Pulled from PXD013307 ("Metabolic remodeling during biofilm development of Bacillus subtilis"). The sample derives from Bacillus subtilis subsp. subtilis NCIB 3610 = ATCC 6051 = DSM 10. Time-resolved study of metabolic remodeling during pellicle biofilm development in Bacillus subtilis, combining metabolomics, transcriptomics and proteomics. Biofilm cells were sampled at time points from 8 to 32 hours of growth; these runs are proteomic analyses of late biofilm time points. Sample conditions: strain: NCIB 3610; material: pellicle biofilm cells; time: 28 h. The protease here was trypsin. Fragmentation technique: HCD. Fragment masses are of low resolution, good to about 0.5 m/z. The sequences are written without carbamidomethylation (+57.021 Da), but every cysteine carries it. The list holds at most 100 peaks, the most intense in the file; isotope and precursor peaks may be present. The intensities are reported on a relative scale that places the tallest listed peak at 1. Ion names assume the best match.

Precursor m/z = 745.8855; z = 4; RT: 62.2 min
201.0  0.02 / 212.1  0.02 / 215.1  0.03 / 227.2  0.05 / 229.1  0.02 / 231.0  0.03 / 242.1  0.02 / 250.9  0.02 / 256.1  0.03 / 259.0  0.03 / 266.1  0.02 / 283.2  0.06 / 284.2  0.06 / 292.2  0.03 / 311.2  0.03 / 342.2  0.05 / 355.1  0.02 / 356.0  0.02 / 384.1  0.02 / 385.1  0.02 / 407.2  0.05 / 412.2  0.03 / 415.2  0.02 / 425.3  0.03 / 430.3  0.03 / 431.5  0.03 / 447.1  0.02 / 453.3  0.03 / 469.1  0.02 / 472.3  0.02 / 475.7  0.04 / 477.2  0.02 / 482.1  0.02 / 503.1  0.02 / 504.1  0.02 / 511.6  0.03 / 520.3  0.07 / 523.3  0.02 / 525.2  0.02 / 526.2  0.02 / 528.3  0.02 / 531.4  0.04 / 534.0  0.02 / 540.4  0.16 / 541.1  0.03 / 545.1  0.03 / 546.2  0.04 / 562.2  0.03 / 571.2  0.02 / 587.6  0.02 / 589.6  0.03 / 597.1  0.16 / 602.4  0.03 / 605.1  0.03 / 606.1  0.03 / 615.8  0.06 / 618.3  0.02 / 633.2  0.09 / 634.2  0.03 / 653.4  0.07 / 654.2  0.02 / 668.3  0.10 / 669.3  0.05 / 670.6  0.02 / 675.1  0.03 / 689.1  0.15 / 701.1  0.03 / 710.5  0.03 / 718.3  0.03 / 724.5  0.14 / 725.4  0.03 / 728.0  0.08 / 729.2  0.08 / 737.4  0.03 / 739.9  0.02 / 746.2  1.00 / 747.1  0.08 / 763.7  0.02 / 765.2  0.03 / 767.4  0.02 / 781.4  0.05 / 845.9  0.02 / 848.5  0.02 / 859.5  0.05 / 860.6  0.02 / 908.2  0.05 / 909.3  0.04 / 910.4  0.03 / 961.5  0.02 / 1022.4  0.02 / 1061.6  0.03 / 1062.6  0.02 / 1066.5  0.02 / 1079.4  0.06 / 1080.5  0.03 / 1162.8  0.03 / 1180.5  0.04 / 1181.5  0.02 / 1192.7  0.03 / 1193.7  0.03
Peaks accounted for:
571.2: y5
668.3: y6
1022.4: y9
1079.4: y10
540.4: y10^2
1192.7: y11
597.1: y11^2
653.4: y12^2
689.1: y13^2
724.5: y14^2
781.4: y15^2
227.2: b2
342.2: b3
633.2: b5
859.5: b7
767.4: b13^2
266.1: y2-H2O
634.2: b5 isotope
669.3: y6 isotope
860.6: b7 isotope
1080.5: y10 isotope
Best match: LIDYQLIDSTEELAAILGCGHPSSIHK - very strong, 99%
Modified residues: only the fixed ones
Elemental formula: C131H210N34O43S
Monoisotopic mass: 2979.5012 Da
Source protein: HTH-type transcriptional repressor NagR (nagR, O34817)
Residues: 104-130
Species: Bacillus subtilis
Order not fixed by the main ion series: Y4-Q5, D8-E12, C19-H21, S23-K27